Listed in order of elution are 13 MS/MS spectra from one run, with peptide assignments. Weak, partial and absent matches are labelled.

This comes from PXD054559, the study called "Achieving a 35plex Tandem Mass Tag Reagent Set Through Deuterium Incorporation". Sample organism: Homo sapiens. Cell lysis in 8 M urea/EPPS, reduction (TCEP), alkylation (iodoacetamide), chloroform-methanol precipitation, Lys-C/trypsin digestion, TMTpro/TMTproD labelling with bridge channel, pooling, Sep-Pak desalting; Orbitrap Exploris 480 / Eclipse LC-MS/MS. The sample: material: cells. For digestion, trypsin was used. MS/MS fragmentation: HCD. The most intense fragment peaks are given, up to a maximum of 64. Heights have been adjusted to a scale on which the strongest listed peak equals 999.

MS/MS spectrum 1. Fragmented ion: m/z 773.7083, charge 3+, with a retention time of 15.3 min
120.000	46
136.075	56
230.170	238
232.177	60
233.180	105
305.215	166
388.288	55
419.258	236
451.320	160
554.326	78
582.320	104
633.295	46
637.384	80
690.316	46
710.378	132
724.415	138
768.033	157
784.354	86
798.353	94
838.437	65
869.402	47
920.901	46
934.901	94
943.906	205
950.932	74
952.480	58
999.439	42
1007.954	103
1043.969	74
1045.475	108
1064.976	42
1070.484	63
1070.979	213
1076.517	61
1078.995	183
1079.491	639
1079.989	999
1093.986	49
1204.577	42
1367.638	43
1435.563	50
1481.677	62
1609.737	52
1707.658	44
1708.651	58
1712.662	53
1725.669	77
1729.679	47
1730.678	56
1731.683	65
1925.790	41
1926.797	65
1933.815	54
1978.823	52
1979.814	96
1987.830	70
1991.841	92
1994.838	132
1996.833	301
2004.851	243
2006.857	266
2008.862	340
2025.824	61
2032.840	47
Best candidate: (tmtpro)-NYQQNYQNSESGEK(tmtpro) + a sodium ion in place of a proton (+21.982 Da) (site open) (0.90)
Ion assignments:
120.000	46	?
136.075	56	imm(Y)
230.170	238	?
232.177	60	?
233.180	105	?
305.215	166	whole tag
388.288	55	?
419.258	236	b1
451.320	160	y1
554.326	78	a2
582.320	104	b2
633.295	46	?
637.384	80	y3
690.316	46	?
710.378	132	b3
724.415	138	y4
768.033	157	prec-NH3^3
784.354	86	?
798.353	94	?
838.437	65	b4
869.402	47	y12^2
920.901	46	?
934.901	94	?
943.906	205	?
950.932	74	y13^2
952.480	58	b5
999.439	42	?
1007.954	103	?
1043.969	74	?
1045.475	108	?
1064.976	42	?
1070.484	63	?
1070.979	213	?
1076.517	61	y7
1078.995	183	?
1079.491	639	?
1079.989	999	?
1093.986	49	?
1204.577	42	y8
1367.638	43	y9
1435.563	50	?
1481.677	62	y10
1609.737	52	y11
1707.658	44	?
1708.651	58	?
1712.662	53	?
1725.669	77	?
1729.679	47	?
1730.678	56	?
1731.683	65	?
1925.790	41	?
1926.797	65	?
1933.815	54	?
1978.823	52	?
1979.814	96	?
1987.830	70	?
1991.841	92	?
1994.838	132	?
1996.833	301	?
2004.851	243	?
2006.857	266	?
2008.862	340	?
2025.824	61	?
2032.840	47	?

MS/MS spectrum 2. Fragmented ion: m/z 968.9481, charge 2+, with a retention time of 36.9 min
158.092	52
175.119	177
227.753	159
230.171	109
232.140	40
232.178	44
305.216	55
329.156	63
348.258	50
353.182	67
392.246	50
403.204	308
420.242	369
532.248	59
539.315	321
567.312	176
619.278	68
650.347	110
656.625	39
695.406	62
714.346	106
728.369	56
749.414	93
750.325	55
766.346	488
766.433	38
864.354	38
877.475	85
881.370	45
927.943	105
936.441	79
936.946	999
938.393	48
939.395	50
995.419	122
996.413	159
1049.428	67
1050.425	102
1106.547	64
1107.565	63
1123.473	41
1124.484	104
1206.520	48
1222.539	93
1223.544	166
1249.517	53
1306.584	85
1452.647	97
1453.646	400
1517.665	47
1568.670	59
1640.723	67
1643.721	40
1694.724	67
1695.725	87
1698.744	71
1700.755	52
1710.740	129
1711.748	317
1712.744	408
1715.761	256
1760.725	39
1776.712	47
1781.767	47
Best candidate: (tmtpro)-DFM(ox)VQGGDFSEGNGR isolated at M+1 (0.99)
Mods: a TMTpro tag on the N-terminus and oxidation on M3
Ion assignments:
158.092	52	y1-NH3
175.119	177	y1
227.753	159	?
230.171	109	?
232.140	40	y2
232.178	44	?
305.216	55	whole tag
329.156	63	y3-NH3
348.258	50	?
353.182	67	?
392.246	50	a1
403.204	308	y4
420.242	369	b1
532.248	59	y5
539.315	321	a2
567.312	176	b2
619.278	68	y6
650.347	110	b3-CH4SO
656.625	39	?
695.406	62	?
714.346	106	b3
728.369	56	?
749.414	93	b4-CH4SO
750.325	55	?
766.346	488	y7
766.433	38	?
864.354	38	y8-NH3
877.475	85	b5-CH4SO
881.370	45	y8
927.943	105	?
936.441	79	prec-CH4SO^2
936.946	999	prec-CH4SO^2 iso1
938.393	48	y9
939.395	50	y9 iso1
995.419	122	y10
996.413	159	y10 iso1
1049.428	67	?
1050.425	102	?
1106.547	64	b8-CH4SO
1107.565	63	?
1123.473	41	y11
1124.484	104	y11 iso1
1206.520	48	?
1222.539	93	y12
1223.544	166	y12 iso1
1249.517	53	?
1306.584	85	?
1452.647	97	y14-CH4SO
1453.646	400	y14-CH4SO iso1
1517.665	47	?
1568.670	59	?
1640.723	67	?
1643.721	40	?
1694.724	67	?
1695.725	87	?
1698.744	71	?
1700.755	52	?
1710.740	129	?
1711.748	317	?
1712.744	408	?
1715.761	256	?
1760.725	39	?
1776.712	47	?
1781.767	47	?

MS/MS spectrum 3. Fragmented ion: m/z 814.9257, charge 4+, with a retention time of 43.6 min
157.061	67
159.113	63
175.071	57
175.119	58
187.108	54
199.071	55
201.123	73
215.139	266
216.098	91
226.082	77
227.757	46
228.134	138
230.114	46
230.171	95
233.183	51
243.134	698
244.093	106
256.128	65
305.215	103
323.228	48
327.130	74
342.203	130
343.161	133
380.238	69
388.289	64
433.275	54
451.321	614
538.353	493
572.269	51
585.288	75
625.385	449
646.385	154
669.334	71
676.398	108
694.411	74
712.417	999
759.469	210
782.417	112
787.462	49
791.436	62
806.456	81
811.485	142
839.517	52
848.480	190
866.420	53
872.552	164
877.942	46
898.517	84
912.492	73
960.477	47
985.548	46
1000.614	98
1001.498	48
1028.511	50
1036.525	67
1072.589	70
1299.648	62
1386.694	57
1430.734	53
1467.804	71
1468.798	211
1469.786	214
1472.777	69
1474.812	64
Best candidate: IEVQDTSGGTTALRPSASTQALSSSVSSSK(tmtpro) (0.90)
Mods: a TMTpro tag on K30
Ion assignments:
157.061	67	internal SS-H2O
159.113	63	internal SV-CO
175.071	57	internal SS
175.119	58	?
187.108	54	internal SV
199.071	55	?
201.123	73	internal LS
215.139	266	a2
216.098	91	internal GGT
226.082	77	?
227.757	46	?
228.134	138	internal VQ
230.114	46	internal TQ
230.171	95	?
233.183	51	?
243.134	698	b2
244.093	106	internal QD
256.128	65	internal PSA
305.215	103	whole tag
323.228	48	?
327.130	74	?
342.203	130	b3
343.161	133	internal VQD
380.238	69	?
388.289	64	?
433.275	54	?
451.321	614	y1
538.353	493	y2
572.269	51	internal PSASTQ
585.288	75	b5
625.385	449	y3
646.385	154	?
669.334	71	?
676.398	108	?
694.411	74	y4-H2O
712.417	999	y4
759.469	210	?
782.417	112	?
787.462	49	?
791.436	62	?
806.456	81	?
811.485	142	y5
839.517	52	?
848.480	190	?
866.420	53	?
872.552	164	?
877.942	46	?
898.517	84	y6
912.492	73	?
960.477	47	?
985.548	46	y7
1000.614	98	?
1001.498	48	?
1028.511	50	?
1036.525	67	b21^2
1072.589	70	y8
1299.648	62	?
1386.694	57	?
1430.734	53	?
1467.804	71	y12-H2O
1468.798	211	?
1469.786	214	?
1472.777	69	?
1474.812	64	?

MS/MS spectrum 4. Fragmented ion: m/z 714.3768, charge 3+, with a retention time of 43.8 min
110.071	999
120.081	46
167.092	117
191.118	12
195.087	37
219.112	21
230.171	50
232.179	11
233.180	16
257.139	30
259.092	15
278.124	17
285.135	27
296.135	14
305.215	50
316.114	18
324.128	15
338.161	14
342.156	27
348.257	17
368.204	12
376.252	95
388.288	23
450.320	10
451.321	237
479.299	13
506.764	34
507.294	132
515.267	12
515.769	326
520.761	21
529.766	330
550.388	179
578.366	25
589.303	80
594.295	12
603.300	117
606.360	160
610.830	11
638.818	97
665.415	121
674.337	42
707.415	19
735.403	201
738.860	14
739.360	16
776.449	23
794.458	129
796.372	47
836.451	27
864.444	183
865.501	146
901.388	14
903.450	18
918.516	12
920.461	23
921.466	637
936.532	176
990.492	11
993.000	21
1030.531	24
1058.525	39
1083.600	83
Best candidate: (tmtpro)-AMVEEGHFAAEDVK(tmtpro) (0.99)
Mods: a TMTpro tag on the N-terminus and a TMTpro tag on K14
Ion assignments:
110.071	999	imm(H)
120.081	46	imm(F)
167.092	117	internal GH-CO
191.118	12	internal FA-CO
195.087	37	internal GH
219.112	21	internal FA
230.171	50	?
232.179	11	?
233.180	16	?
257.139	30	internal HF-CO
259.092	15	internal EE
278.124	17	?
285.135	27	internal HF
296.135	14	?
305.215	50	whole tag
316.114	18	internal EEG
324.128	15	internal EGH
338.161	14	?
342.156	27	internal GHF
348.257	17	a1
368.204	12	?
376.252	95	b1
388.288	23	?
450.320	10	?
451.321	237	y1
479.299	13	a2
506.764	34	?
507.294	132	b2
515.267	12	?
515.769	326	?
520.761	21	b7-H2O^2
529.766	330	b7^2
550.388	179	y2
578.366	25	a3
589.303	80	?
594.295	12	b8-H2O^2
603.300	117	b8^2
606.360	160	b3
610.830	11	y8^2
638.818	97	b9^2
665.415	121	y3
674.337	42	b10^2
707.415	19	?
735.403	201	b4
738.860	14	b11^2
739.360	16	b11^2 iso1
776.449	23	y4-H2O
794.458	129	y4
796.372	47	b12^2
836.451	27	a5
864.444	183	b5
865.501	146	y5
901.388	14	?
903.450	18	b6-H2O
918.516	12	y6-H2O
920.461	23	?
921.466	637	b6
936.532	176	y6
990.492	11	?
993.000	21	?
1030.531	24	a7
1058.525	39	b7
1083.600	83	y7

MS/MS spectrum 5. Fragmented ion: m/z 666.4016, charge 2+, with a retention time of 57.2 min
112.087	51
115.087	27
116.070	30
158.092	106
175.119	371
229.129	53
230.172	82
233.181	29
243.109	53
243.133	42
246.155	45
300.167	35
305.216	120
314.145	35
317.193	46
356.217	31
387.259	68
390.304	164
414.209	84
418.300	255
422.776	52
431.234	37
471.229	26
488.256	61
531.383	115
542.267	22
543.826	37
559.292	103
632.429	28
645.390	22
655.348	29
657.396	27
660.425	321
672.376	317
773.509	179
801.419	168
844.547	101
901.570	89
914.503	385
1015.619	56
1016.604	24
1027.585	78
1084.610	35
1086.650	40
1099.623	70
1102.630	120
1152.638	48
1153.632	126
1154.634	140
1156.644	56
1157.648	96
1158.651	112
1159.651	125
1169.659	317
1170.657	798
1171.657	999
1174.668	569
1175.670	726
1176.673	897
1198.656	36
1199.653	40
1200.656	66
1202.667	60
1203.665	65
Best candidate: (tmtpro)-ILELAGNAAR (0.99)
Mods: a TMTpro tag on the N-terminus
Ion assignments:
112.087	51	imm(R-NH3)
115.087	27	?
116.070	30	?
158.092	106	y1-NH3
175.119	371	y1
229.129	53	y2-NH3
230.172	82	?
233.181	29	?
243.109	53	internal AGN
243.133	42	?
246.155	45	y2
300.167	35	y3-NH3
305.216	120	whole tag
314.145	35	internal AGNA
317.193	46	y3
356.217	31	internal LEL
387.259	68	?
390.304	164	a1
414.209	84	y4-NH3
418.300	255	b1
422.776	52	?
431.234	37	y4
471.229	26	y5-NH3
488.256	61	y5
531.383	115	b2
542.267	22	y6-NH3
543.826	37	?
559.292	103	y6
632.429	28	a3
645.390	22	?
655.348	29	y7-NH3
657.396	27	prec-H2O^2
660.425	321	b3
672.376	317	y7
773.509	179	b4
801.419	168	y8
844.547	101	b5
901.570	89	b6
914.503	385	y9
1015.619	56	b7
1016.604	24	?
1027.585	78	?
1084.610	35	?
1086.650	40	b8
1099.623	70	?
1102.630	120	?
1152.638	48	?
1153.632	126	?
1154.634	140	?
1156.644	56	?
1157.648	96	?
1158.651	112	?
1159.651	125	?
1169.659	317	?
1170.657	798	?
1171.657	999	?
1174.668	569	?
1175.670	726	?
1176.673	897	?
1198.656	36	?
1199.653	40	?
1200.656	66	?
1202.667	60	?
1203.665	65	?

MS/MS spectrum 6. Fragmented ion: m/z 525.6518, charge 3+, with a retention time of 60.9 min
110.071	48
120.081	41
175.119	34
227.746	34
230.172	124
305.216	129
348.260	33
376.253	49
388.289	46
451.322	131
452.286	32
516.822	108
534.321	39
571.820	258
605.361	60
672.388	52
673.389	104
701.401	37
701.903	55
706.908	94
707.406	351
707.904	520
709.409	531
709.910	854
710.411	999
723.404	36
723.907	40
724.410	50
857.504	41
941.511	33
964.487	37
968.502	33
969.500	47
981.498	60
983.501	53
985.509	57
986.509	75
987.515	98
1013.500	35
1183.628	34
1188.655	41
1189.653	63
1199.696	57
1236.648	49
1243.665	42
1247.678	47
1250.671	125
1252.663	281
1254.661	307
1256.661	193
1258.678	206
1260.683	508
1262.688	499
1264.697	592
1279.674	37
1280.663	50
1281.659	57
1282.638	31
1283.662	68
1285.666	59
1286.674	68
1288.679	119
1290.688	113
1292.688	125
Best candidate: unknown

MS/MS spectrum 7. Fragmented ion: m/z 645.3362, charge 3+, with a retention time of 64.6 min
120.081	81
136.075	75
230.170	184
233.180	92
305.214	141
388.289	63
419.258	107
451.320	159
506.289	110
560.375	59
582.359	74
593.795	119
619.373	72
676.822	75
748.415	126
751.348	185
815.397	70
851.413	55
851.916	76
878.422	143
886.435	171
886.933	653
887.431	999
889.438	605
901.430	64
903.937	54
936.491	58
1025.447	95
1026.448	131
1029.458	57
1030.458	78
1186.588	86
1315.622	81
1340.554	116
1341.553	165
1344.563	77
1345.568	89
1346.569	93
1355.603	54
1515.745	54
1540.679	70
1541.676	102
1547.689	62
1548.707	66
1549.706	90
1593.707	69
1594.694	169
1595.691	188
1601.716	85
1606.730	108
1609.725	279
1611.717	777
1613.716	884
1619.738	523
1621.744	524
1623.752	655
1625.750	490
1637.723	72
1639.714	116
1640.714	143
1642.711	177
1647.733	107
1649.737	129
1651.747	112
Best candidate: no confident match

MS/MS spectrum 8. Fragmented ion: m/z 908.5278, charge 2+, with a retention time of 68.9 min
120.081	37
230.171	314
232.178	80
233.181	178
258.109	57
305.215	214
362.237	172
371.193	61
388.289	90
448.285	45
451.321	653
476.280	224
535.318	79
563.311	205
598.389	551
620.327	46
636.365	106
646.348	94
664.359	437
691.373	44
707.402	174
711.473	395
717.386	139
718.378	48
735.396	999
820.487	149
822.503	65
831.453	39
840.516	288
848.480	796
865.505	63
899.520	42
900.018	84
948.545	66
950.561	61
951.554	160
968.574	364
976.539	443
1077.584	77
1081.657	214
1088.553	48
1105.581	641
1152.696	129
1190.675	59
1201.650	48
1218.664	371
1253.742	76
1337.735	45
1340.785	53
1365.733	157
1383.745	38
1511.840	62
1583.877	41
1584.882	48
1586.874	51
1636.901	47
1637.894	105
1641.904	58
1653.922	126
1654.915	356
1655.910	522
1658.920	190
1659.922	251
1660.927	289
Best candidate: (tmtpro)-GNSTAIQELFK(tmtpro) (0.99)
Mods: a TMTpro tag on the N-terminus and a TMTpro tag on K11
Ion assignments:
120.081	37	imm(F)
230.171	314	?
232.178	80	?
233.181	178	?
258.109	57	internal QE
305.215	214	whole tag
362.237	172	b1
371.193	61	internal IQE
388.289	90	?
448.285	45	a2
451.321	653	y1
476.280	224	b2
535.318	79	a3
563.311	205	b3
598.389	551	y2
620.327	46	?
636.365	106	a4
646.348	94	b4-H2O
664.359	437	b4
691.373	44	?
707.402	174	a5
711.473	395	y3
717.386	139	b5-H2O
718.378	48	?
735.396	999	b5
820.487	149	a6
822.503	65	y4-H2O
831.453	39	b6-NH3
840.516	288	y4
848.480	796	b6
865.505	63	?
899.520	42	prec-H2O^2
900.018	84	prec-NH3^2
948.545	66	a7
950.561	61	y5-H2O
951.554	160	y5-NH3
968.574	364	y5
976.539	443	b7
1077.584	77	a8
1081.657	214	y6
1088.553	48	b8-NH3
1105.581	641	b8
1152.696	129	y7
1190.675	59	a9
1201.650	48	b9-NH3
1218.664	371	b9
1253.742	76	y8
1337.735	45	a10
1340.785	53	y9
1365.733	157	b10
1383.745	38	?
1511.840	62	?
1583.877	41	?
1584.882	48	?
1586.874	51	?
1636.901	47	?
1637.894	105	?
1641.904	58	?
1653.922	126	?
1654.915	356	?
1655.910	522	?
1658.920	190	?
1659.922	251	?
1660.927	289	?

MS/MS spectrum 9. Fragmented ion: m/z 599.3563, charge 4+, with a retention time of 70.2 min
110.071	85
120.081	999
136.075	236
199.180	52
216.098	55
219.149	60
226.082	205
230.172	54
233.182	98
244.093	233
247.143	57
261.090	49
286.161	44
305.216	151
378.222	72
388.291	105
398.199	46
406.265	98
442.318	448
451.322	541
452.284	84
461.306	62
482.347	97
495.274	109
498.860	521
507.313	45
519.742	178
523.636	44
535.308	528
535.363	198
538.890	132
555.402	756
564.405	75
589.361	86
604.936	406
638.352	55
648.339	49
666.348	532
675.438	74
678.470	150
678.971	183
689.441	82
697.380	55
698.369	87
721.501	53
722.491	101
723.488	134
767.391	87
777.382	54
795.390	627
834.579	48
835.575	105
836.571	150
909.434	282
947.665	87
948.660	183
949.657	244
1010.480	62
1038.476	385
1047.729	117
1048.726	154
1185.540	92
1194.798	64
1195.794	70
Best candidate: (tmtpro)-TEMENEFVLIK(tmtpro)K(tmtpro) isolated at M+1 (0.99)
Mods: a TMTpro tag on the N-terminus, a TMTpro tag on K11 and a TMTpro tag on K12
Ion assignments:
110.071	85	?
120.081	999	imm(F)
136.075	236	?
199.180	52	?
216.098	55	internal EN-CO
219.149	60	internal FV-CO
226.082	205	internal EN-H2O
230.172	54	?
233.182	98	?
244.093	233	internal EN
247.143	57	internal FV
261.090	49	internal EM
286.161	44	?
305.216	151	whole tag
378.222	72	?
388.291	105	?
398.199	46	?
406.265	98	b1
442.318	448	y2^2
451.322	541	y1
452.284	84	?
461.306	62	?
482.347	97	?
495.274	109	?
498.860	521	y3^2
507.313	45	a2
519.742	178	?
523.636	44	?
535.308	528	b2
535.363	198	?
538.890	132	?
555.402	756	y4^2
564.405	75	?
589.361	86	?
604.936	406	y5^2
638.352	55	a3
648.339	49	b3-H2O
666.348	532	b3
675.438	74	?
678.470	150	y6^2
678.971	183	y6^2 iso1
689.441	82	?
697.380	55	?
698.369	87	?
721.501	53	?
722.491	101	?
723.488	134	?
767.391	87	a4
777.382	54	b4-H2O
795.390	627	b4
834.579	48	?
835.575	105	?
836.571	150	?
909.434	282	b5
947.665	87	?
948.660	183	?
949.657	244	?
1010.480	62	a6
1038.476	385	b6
1047.729	117	?
1048.726	154	?
1185.540	92	b7
1194.798	64	?
1195.794	70	?

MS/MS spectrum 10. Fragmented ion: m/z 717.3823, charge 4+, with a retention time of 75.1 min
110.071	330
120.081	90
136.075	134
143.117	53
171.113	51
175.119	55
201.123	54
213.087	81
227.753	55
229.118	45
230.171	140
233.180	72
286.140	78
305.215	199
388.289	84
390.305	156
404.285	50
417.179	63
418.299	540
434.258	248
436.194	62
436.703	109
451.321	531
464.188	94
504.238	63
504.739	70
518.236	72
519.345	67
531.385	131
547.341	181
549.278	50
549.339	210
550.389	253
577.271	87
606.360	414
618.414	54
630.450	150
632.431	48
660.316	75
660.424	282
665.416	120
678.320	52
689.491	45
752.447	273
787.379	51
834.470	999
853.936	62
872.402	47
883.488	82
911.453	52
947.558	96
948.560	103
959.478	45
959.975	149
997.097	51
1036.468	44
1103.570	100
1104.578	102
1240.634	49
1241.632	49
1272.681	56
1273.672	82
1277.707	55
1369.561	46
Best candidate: (tmtpro)-IMGLDLPDGGHLTHGYMSDVK(tmtpro) isolated at M+2 (0.99)
Mods: a TMTpro tag on the N-terminus and a TMTpro tag on K21
Ion assignments:
110.071	330	imm(H)
120.081	90	?
136.075	134	imm(Y)
143.117	53	internal GL-CO
171.113	51	internal GL
175.119	55	?
201.123	54	internal LD-CO
213.087	81	internal PD
227.753	55	?
229.118	45	internal LD
230.171	140	?
233.180	72	?
286.140	78	internal GLD
305.215	199	whole tag
388.289	84	?
390.305	156	a1
404.285	50	?
417.179	63	internal MGLD
418.299	540	b1
434.258	248	?
436.194	62	?
436.703	109	?
451.321	531	y1
464.188	94	internal PDGGH
504.238	63	?
504.739	70	?
518.236	72	?
519.345	67	?
531.385	131	?
547.341	181	?
549.278	50	?
549.339	210	b2
550.389	253	y2
577.271	87	internal PDGGHL
606.360	414	b3
618.414	54	?
630.450	150	?
632.431	48	?
660.316	75	?
660.424	282	?
665.416	120	y3
678.320	52	?
689.491	45	?
752.447	273	y4
787.379	51	?
834.470	999	b5
853.936	62	?
872.402	47	?
883.488	82	y5
911.453	52	?
947.558	96	b6
948.560	103	b6 iso1
959.478	45	y15^2
959.975	149	y15^2 iso1
997.097	51	?
1036.468	44	?
1103.570	100	y7
1104.578	102	y7 iso1
1240.634	49	y8
1241.632	49	y8 iso1
1272.681	56	?
1273.672	82	b10
1277.707	55	?
1369.561	46	?

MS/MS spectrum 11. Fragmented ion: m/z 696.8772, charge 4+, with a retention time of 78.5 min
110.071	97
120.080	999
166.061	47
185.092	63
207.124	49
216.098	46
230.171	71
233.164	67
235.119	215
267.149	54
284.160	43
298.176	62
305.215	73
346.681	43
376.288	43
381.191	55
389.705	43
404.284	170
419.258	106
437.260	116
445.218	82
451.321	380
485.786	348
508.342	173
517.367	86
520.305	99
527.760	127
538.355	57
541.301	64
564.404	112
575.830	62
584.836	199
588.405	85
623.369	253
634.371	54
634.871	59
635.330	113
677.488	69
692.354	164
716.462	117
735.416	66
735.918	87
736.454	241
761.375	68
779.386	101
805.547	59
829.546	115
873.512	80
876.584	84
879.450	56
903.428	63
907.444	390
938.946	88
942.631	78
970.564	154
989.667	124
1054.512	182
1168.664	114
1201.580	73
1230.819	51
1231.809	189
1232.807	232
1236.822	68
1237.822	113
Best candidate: (tmtpro)-NTN(deam)GSQFFITTVPTPHLDGK(tmtpro) isolated at M+1 (0.90)
Mods: a TMTpro tag on the N-terminus, deamidation on N3 and a TMTpro tag on K20
Ion assignments:
110.071	97	imm(H)
120.080	999	imm(F)
166.061	47	?
185.092	63	?
207.124	49	internal PH-CO
216.098	46	internal SQ
230.171	71	?
233.164	67	?
235.119	215	internal PH
267.149	54	?
284.160	43	?
298.176	62	internal TVP
305.215	73	whole tag
346.681	43	?
376.288	43	?
381.191	55	?
389.705	43	?
404.284	170	?
419.258	106	b1
437.260	116	y5^2
445.218	82	?
451.321	380	y1
485.786	348	y6^2
508.342	173	y2
517.367	86	?
520.305	99	b2
527.760	127	?
538.355	57	?
541.301	64	?
564.404	112	?
575.830	62	y8-H2O^2
584.836	199	y8^2
588.405	85	?
623.369	253	y3
634.371	54	y9^2
634.871	59	y9^2 iso1
635.330	113	b3
677.488	69	?
692.354	164	b4
716.462	117	?
735.416	66	y11^2
735.918	87	y11^2 iso1
736.454	241	y4
761.375	68	b5-H2O
779.386	101	b5
805.547	59	?
829.546	115	?
873.512	80	y5
876.584	84	?
879.450	56	a6
903.428	63	?
907.444	390	b6
938.946	88	?
942.631	78	?
970.564	154	y6
989.667	124	?
1054.512	182	b7
1168.664	114	y8
1201.580	73	b8
1230.819	51	?
1231.809	189	?
1232.807	232	?
1236.822	68	?
1237.822	113	?

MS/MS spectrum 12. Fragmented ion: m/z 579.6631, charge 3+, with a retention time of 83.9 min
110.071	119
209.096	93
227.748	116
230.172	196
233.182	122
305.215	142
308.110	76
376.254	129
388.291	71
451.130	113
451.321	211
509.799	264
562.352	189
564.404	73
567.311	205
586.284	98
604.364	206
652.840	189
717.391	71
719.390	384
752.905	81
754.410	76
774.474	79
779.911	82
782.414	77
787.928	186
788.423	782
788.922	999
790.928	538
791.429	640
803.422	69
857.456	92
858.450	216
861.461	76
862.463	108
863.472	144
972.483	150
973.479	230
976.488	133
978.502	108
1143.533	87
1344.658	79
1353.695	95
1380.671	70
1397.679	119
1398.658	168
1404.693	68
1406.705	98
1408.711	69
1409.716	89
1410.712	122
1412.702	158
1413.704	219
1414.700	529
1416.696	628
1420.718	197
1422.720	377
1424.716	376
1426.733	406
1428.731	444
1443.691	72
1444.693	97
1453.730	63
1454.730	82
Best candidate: no reliable match

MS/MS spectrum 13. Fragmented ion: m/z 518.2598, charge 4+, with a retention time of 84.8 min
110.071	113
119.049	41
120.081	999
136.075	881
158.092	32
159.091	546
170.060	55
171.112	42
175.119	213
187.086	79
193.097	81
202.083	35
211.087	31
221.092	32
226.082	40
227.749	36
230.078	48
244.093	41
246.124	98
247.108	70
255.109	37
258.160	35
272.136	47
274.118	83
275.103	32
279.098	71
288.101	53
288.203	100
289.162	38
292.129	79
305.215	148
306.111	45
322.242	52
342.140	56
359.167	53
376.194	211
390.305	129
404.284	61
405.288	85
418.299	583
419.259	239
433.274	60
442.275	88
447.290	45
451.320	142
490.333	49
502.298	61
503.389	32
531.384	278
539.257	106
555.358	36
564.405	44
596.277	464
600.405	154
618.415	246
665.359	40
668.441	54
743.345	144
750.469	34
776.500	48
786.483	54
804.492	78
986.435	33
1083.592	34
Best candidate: (tmtpro)-LISWYDNEFGYSNR isolated at M+2 (0.99)
Mods: a TMTpro tag on the N-terminus
Ion assignments:
110.071	113	?
119.049	41	?
120.081	999	imm(F)
136.075	881	imm(Y)
158.092	32	y1-NH3
159.091	546	imm(W)
170.060	55	?
171.112	42	?
175.119	213	y1
187.086	79	?
193.097	81	internal GY-CO
202.083	35	internal SN
211.087	31	?
221.092	32	internal GY
226.082	40	internal NE-H2O
227.749	36	?
230.078	48	internal DN
244.093	41	internal NE
246.124	98	internal SW-CO
247.108	70	?
255.109	37	?
258.160	35	?
272.136	47	y2-NH3
274.118	83	internal SW
275.103	32	?
279.098	71	internal YD
288.101	53	?
288.203	100	?
289.162	38	y2
292.129	79	?
305.215	148	whole tag
306.111	45	?
322.242	52	?
342.140	56	?
359.167	53	y3-NH3
376.194	211	y3
390.305	129	a1
404.284	61	?
405.288	85	?
418.299	583	b1
419.259	239	?
433.274	60	?
442.275	88	?
447.290	45	?
451.320	142	?
490.333	49	?
502.298	61	?
503.389	32	a2
531.384	278	b2
539.257	106	y4
555.358	36	?
564.405	44	?
596.277	464	y5
600.405	154	b3-H2O
618.415	246	b3
665.359	40	?
668.441	54	?
743.345	144	y6
750.469	34	?
776.500	48	a4
786.483	54	b4-H2O
804.492	78	b4
986.435	33	y8
1083.592	34	?